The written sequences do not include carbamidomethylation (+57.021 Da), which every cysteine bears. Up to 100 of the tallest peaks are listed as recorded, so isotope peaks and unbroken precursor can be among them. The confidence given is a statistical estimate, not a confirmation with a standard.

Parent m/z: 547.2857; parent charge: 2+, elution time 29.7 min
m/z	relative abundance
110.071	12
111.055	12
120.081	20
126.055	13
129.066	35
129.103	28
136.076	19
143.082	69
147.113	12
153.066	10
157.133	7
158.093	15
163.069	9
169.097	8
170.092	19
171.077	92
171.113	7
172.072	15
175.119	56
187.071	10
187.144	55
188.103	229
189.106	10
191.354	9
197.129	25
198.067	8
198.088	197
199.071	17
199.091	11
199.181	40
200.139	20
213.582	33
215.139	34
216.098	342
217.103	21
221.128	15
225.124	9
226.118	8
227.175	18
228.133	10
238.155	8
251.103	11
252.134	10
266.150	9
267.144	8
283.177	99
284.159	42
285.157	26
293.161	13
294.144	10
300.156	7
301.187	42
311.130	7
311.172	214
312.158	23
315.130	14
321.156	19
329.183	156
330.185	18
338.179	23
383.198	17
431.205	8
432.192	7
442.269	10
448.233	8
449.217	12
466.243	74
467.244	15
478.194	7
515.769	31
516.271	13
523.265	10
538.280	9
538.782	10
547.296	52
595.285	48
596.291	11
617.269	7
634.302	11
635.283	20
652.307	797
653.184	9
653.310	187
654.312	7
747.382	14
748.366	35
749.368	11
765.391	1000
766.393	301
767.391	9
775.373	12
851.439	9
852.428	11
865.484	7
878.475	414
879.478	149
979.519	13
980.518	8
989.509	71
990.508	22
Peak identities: y_1 +R at 175.12, y_2 +Y at 338.18, y_3 +Q at 466.24, y_4 +E at 595.29, y_5 +G at 652.31, y_6 +L at 765.39, y_6^2 at 383.20, y_7 +I at 878.48, y_8 +T at 979.52, b_2 +NT at 216.10, b_3 +I at 329.18, b_4 +L at 442.27, y_1-NH3 at 158.09, y_2-NH3 at 321.16, y_3-H2O at 448.23, y_3-NH3 at 449.22, y_5-H2O at 634.30, y_5-NH3 at 635.28, y_6-H2O at 747.38, y_6-NH3 at 748.37, b_2-H2O at 198.09, b_2-NH3 at 199.07, b_3-H2O at 311.17, b_3-NH3 at 312.16, a_2 at 188.10, a_3 at 301.19, prec-H2O^2 at 538.28, LG internal at 171.11, GE internal at 187.07, TI-CO internal at 187.14, TI-H2O internal at 197.13, IL-CO internal at 199.18, TI internal at 215.14, IL internal at 227.18, LGE internal at 300.16, GEQ internal at 315.13, GEQY internal at 478.19, Y immonium at 136.08, a_2 M+1 at 189.11, b_2-H2O M+1 at 199.09, b_2 M+1 at 217.10, b_3 M+1 at 330.19, y_3 M+1 at 467.24, prec-H2O^2 M+1 at 538.78, y_4 M+1 at 596.29, y_5 M+1 at 653.31, y_5 M+2 at 654.31, y_6-NH3 M+1 at 749.37, y_6 M+1 at 766.39, y_6 M+2 at 767.39, y_7 M+1 at 879.48, y_8 M+1 at 980.52
Putative peptide: NTILGEQYR
Estimated probability: 99%
Molecular formula: C47H76N14O16 | Monoisotopic mass: 1092.5564 Da | Share of listed intensity explained: 83% | Protein match: Meprin A subunit (mep1ba, B8JKC0) | Location: 65-73 | Taxon: Danio rerio | Residues the ladder does not order: none

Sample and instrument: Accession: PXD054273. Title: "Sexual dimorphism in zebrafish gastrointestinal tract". Origin (species): Danio rerio. The sample: material: gastrointestinal tract. Cleaved with trypsin. Data were collected with HCD fragmentation on Q Exactive HF.